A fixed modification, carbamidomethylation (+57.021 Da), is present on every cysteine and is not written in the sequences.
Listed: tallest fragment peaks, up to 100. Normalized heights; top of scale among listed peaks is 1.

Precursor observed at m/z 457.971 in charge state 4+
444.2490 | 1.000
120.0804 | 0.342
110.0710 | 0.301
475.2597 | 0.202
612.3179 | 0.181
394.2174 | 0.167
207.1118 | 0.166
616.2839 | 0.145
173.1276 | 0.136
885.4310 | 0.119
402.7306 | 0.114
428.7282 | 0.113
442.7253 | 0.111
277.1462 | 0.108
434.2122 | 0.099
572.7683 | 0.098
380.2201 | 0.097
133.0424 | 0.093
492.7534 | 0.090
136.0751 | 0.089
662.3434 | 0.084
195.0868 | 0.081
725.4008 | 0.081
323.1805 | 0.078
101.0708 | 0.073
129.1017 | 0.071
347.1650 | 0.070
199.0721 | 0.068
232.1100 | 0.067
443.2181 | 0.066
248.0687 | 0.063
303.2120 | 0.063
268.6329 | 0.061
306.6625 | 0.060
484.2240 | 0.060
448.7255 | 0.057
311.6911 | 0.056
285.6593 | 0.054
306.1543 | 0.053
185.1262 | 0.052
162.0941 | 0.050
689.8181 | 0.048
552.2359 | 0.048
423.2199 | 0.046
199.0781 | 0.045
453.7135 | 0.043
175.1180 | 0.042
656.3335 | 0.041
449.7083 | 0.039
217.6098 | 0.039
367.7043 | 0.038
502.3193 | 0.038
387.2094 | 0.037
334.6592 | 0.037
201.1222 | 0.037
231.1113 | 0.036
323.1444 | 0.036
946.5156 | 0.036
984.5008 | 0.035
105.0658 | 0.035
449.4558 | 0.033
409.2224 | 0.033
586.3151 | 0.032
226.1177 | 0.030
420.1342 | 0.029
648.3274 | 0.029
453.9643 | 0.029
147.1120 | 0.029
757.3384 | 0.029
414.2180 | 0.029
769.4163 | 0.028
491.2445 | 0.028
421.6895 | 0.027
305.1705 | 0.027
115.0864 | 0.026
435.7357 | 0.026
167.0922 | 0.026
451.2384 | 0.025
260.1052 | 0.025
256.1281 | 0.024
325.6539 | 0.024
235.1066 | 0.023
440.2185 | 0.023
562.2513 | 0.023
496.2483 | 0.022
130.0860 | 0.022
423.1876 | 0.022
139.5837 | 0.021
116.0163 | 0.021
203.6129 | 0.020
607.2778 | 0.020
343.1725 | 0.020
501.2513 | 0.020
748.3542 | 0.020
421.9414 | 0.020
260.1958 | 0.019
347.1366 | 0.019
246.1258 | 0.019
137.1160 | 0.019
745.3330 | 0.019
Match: KGHQFSCVCLHGDRK
Estimated confidence: 99%
Other contenders: n/a
Monoisotopic mass: 1827.8621 Da
Protein's organism: Homo sapiens
Residues the ladder does not order: K1-H3, G12-D13
Peak annotations: 101.07 = imm Q | 110.07 = imm H | 120.08 = imm F | 129.10 = y1-H2O | 130.09 = y1-NH3 | 133.04 = imm C(cam) | 147.11 = y1 | 162.09 = b3^2 | 217.61 = b4-NH3^2 | 303.21 = y2 | 305.17 = b3-H2O | 306.15 = b3-NH3 | 306.66 = y5^2 | 323.14 = int GHQ | 323.18 = b3 | 334.66 = b6-NH3^2 | 343.17 = b6^2 | 347.14 = int SCV | 420.13 = int CVC | 423.19 = b7^2 | 434.21 = b4-NH3 | 443.22 = y7^2 | 451.24 = b4 | 453.71 = precursor-NH3^4 | 453.96 = precursor-NH3^4 iso1 | 475.26 = y4 | 492.75 = y8^2 | 572.77 = y9^2 | 607.28 = y10-H2O^2 | 612.32 = y5 | 616.28 = y10^2 | 689.82 = y11^2 | 725.40 = y6 | 745.33 = y12-NH3^2 | 885.43 = y7 | 984.50 = y8

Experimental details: Sample origin: Homo sapiens. The peptides result from digestion with trypsin. Precursors were fragmented using HCD.